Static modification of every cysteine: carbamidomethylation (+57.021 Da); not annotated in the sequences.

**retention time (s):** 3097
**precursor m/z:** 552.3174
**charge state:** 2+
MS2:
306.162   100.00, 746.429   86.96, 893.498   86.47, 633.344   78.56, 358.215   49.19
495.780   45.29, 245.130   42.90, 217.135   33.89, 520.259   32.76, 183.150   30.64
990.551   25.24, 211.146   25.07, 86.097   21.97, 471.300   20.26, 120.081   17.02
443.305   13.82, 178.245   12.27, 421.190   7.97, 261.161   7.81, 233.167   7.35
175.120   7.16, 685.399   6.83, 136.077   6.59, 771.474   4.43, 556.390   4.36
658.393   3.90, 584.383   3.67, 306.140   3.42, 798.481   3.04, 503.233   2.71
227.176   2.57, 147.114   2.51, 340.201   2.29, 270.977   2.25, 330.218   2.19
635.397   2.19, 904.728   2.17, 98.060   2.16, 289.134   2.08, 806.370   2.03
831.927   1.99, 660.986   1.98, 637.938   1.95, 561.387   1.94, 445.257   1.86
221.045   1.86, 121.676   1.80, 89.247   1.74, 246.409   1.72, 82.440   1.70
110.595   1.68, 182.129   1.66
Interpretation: LPFLIVDMR - confident, 99%
Elemental formula: C52H86N12O12S
Calculated monoisotopic mass: 1102.6209 Da
Mass error: -0.6 ppm
Explained intensity: 92%
Neutral mass: 1102.620 Da
Order not fixed by the main ion series: none
Ions assigned:
y2+	306.162
y6+	746.429
y7+	893.498
y5+	633.344
b3+	358.215
y8++	495.780
int. PF	245.130
int. PF-CO	217.135
y4+	520.259
a2+	183.150
y8+	990.551
b2+	211.146
immonium L/I	86.097
b4+	471.300
immonium F	120.081
a4+	443.305
y3+	421.190
int. FL	261.161
int. FL-CO	233.167
y1+	175.120
int. PFLIVD	685.399
a5+	556.390
b5+	584.383
b7+	798.481
y4-NH3+	503.233
int. LI	227.176
b3-H2O+	340.201
a3+	330.218
y2-NH3+	289.134

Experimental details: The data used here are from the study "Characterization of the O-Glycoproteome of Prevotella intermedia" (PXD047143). The sample was obtained from Prevotella intermedia ATCC 25611 = DSM 20706. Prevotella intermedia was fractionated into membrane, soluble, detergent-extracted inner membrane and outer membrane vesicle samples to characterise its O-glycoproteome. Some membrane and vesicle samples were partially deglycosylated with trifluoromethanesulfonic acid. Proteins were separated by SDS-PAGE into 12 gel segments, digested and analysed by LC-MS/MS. Sample details: strain: ATCC 25611. Protease: trypsin. Measurements were performed with Orbitrap Fusion Lumos as the instrument.